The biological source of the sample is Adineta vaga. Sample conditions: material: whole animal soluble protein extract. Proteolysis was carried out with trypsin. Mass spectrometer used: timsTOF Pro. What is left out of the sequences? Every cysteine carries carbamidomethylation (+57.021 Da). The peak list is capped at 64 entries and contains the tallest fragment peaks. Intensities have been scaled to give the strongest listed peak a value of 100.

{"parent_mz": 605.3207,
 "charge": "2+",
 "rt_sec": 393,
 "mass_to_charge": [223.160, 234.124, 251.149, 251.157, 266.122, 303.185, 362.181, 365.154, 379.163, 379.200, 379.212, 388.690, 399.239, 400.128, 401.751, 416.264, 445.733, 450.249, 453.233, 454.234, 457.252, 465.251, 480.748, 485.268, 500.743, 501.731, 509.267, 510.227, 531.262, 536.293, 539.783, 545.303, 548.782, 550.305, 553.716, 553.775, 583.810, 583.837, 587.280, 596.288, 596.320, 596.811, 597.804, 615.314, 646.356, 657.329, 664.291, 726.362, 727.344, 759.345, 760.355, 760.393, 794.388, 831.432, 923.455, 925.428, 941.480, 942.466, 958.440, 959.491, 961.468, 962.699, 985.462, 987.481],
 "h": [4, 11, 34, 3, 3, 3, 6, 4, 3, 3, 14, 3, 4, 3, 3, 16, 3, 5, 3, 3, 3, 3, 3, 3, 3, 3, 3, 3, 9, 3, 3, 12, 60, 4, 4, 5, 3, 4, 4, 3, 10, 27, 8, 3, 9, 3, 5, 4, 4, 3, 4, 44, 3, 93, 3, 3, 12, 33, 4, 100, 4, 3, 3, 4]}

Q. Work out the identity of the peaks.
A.
416.26,y3
545.30,y4
646.36,y5
760.39,y6
831.43,y7
959.49,y8
548.78,y9++
251.15,b2
379.21,b3
450.25,b4
794.39,b7
454.23,b8++
399.24,y3-NH3
941.48,y8-H2O
942.47,y8-NH3
539.78,y9-H2O++
362.18,b3-NH3
388.69,b7-H2O++
509.27,b9-H2O++
223.16,a2
596.32,precursor-H2O++
596.81,precursor-NH3++

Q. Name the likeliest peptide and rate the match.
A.
- LHQANTELQR - 0.99